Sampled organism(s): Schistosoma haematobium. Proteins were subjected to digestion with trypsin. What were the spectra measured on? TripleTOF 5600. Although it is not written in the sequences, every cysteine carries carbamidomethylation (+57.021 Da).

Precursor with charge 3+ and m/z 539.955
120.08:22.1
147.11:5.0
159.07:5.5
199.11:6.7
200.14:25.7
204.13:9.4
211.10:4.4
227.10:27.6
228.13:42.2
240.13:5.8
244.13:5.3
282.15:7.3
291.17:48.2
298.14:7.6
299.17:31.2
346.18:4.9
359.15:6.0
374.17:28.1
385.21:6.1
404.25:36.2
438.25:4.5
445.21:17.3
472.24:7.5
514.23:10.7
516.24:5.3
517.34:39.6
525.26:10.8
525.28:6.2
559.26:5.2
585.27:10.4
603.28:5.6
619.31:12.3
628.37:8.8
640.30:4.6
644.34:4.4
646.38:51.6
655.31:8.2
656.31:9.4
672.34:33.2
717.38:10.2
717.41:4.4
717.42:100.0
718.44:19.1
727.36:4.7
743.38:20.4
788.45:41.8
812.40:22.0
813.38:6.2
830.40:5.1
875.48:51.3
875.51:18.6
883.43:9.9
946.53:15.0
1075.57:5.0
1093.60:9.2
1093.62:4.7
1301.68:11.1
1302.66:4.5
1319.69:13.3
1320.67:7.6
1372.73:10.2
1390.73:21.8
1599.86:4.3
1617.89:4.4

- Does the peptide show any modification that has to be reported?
  No modifications to list.

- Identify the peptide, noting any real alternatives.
  NLAPEFASAAEIISGK - high

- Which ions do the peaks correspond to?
  m/z 147.11: y(1)
m/z 204.13: y(2)
m/z 291.17: y(3)
m/z 404.25: y(4)
m/z 517.34: y(5)
m/z 646.38: y(6)
m/z 717.41: y(7)
m/z 788.45: y(8)
m/z 875.48: y(9)
m/z 438.25: y(9)^2
m/z 946.53: y(10)
m/z 1093.60: y(11)
m/z 1319.69: y(13)
m/z 1390.73: y(14)
m/z 228.13: b(2)
m/z 299.17: b(3)
m/z 525.26: b(5)
m/z 672.34: b(6)
m/z 743.38: b(7)
m/z 830.40: b(8)
m/z 628.37: y(6)-H2O
m/z 1075.57: y(11)-H2O
m/z 1301.68: y(13)-H2O
m/z 1302.66: y(13)-NH3
m/z 1372.73: y(14)-H2O
m/z 211.10: b(2)-NH3
m/z 282.15: b(3)-NH3
m/z 655.31: b(6)-NH3
m/z 812.40: b(8)-H2O
m/z 813.38: b(8)-NH3
m/z 883.43: b(9)-H2O
m/z 200.14: a(2)
m/z 644.34: a(6)
m/z 199.11: int PE-CO
m/z 227.10: int PE
m/z 298.14: int APE
m/z 359.15: int SAAE
m/z 374.17: int PEF
m/z 445.21: int APEF
m/z 603.28: int PEFASA
m/z 120.08: F immonium

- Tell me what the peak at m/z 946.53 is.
  Ion y(10) is the peak at m/z 946.53: the last 10 residues (ASAAEIISGK), charge 1+.

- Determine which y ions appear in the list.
  y1, y2, y3, y4, y5, y6, y7, y8, y9, y10, y11, y13 and y14.